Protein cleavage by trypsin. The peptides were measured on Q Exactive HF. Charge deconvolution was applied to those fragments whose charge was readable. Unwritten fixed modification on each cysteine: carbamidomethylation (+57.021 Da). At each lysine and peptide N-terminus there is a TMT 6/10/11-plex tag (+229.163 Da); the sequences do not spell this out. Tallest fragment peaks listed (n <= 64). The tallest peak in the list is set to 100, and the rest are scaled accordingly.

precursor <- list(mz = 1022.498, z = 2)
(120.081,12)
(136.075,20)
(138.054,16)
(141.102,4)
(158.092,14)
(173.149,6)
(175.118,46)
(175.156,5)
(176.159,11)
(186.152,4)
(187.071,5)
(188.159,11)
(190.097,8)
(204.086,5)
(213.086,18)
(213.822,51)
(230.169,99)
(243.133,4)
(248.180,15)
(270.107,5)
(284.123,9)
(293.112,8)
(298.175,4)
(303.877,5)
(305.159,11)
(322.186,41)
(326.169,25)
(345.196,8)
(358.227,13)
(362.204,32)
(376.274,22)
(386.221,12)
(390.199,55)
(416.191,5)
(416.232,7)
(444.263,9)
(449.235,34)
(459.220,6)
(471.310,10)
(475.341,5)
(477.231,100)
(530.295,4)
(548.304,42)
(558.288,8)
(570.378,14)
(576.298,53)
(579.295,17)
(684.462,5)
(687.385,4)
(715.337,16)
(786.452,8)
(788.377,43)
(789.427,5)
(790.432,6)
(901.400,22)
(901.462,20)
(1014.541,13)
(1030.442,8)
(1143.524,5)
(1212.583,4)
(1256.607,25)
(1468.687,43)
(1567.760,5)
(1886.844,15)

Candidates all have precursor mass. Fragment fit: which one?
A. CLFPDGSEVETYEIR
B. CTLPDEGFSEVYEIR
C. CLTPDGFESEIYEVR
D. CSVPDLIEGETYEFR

D (CSVPDLIEGETYEFR). For the b and y ions, the match counts are 2 for A, 2 for B, 2 for C and 15 for D.

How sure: confident, 99%
Assignments: imm F = 120.08, imm Y = 136.08, y1-NH3 = 158.09, y1 = 175.12, int(EG) = 187.07, int(PD) = 213.09, intact tag = 230.17, int(IE) = 243.13, int(YE) = 293.11, y2-NH3 = 305.16, y2 = 322.19, int(PDL) = 326.17, a1 = 362.20, b1 = 390.20, a2 = 449.24, b2-H2O = 459.22, b2 = 477.23, a3 = 548.30, b3-H2O = 558.29, b3 = 576.30, y5 = 715.34, b5 = 788.38, y7 = 901.40, b6 = 901.46, b7 = 1014.54, y8 = 1030.44, y9 = 1143.52, y10 = 1256.61, y12 = 1468.69, y13 = 1567.76